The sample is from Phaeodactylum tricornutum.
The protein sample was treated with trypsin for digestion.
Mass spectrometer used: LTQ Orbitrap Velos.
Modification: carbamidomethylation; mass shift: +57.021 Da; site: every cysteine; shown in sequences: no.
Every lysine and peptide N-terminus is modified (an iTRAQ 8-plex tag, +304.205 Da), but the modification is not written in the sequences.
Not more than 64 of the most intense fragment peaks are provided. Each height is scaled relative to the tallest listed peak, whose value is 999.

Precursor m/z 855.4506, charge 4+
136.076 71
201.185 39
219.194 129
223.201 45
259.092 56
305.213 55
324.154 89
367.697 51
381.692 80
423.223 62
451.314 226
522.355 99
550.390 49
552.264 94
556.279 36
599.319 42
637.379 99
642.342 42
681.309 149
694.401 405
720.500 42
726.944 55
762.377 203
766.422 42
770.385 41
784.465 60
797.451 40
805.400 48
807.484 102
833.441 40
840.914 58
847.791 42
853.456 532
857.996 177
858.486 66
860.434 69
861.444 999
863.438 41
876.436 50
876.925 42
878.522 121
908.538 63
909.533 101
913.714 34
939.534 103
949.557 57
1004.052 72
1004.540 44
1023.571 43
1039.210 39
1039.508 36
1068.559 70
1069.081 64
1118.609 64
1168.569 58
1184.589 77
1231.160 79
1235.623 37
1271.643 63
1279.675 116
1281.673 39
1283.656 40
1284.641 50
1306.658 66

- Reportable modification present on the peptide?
  Yes, this peptide has oxidation on M1 and deamidation on Q9.

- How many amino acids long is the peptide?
  22 amino acid residues.

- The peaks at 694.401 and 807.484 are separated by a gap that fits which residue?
  The gap amounts to 113.083; the matching residue is leucine or isoleucine (L/I) at residue mass 113.084.

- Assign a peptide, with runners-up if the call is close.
    M(+15.99)FYVPPEVQ(+0.98)EYFDKAAAIGDAK | 90%

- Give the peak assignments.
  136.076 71 imm. Y
201.185 39 ?
219.194 129 ?
223.201 45 ?
259.092 56 Q(+0.98)E internal
305.213 55 intact tag
324.154 89 PPE internal
367.697 51 ?
381.692 80 ?
423.223 62 VPPE internal
451.314 226 y(1)+
522.355 99 y(2)+
550.390 49 ?
552.264 94 PPEVQ(+0.98) internal
556.279 36 ?
599.319 42 b(2)+
637.379 99 y(3)+
642.342 42 ?
681.309 149 PPEVQ(+0.98)E internal
694.401 405 y(4)+
720.500 42 ?
726.944 55 y(9)++
762.377 203 b(3)+
766.422 42 ?
770.385 41 ?
784.465 60 y(10)++
797.451 40 b(4)-CH4SO+
805.400 48 ?
807.484 102 y(5)+
833.441 40 ?
840.914 58 ?
847.791 42 ?
853.456 532 y(18)+++
857.996 177 y(11)++
858.486 66 ?
860.434 69 ?
861.444 999 b(4)+
863.438 41 ?
876.436 50 ?
876.925 42 ?
878.522 121 y(6)+
908.538 63 ?
909.533 101 ?
913.714 34 ?
939.534 103 y(12)++
949.557 57 y(7)+
1004.052 72 y(13)++
1004.540 44 ?
1023.571 43 ?
1039.210 39 ?
1039.508 36 ?
1068.559 70 y(14)++
1069.081 64 ?
1118.609 64 ?
1168.569 58 ?
1184.589 77 b(7)+
1231.160 79 y(17)++
1235.623 37 b(15)++
1271.643 63 ?
1279.675 116 y(18)++
1281.673 39 ?
1283.656 40 b(8)+
1284.641 50 ?
1306.658 66 b(17)++

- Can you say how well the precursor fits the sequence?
  Error -5.9 ppm vs. calculated m/z 855.4556.

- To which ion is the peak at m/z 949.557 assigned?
  The ion observed at m/z 949.557 is y(7)+. It represents the last 7 residues (AAIGDAK), charge 1+.

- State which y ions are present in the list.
  y1, y2, y3, y4, y5, y6, y7, y9, y10, y11, y12, y13, y14, y17 and y18.

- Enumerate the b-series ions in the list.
  b2, b3, b4, b7, b8, b15 and b17.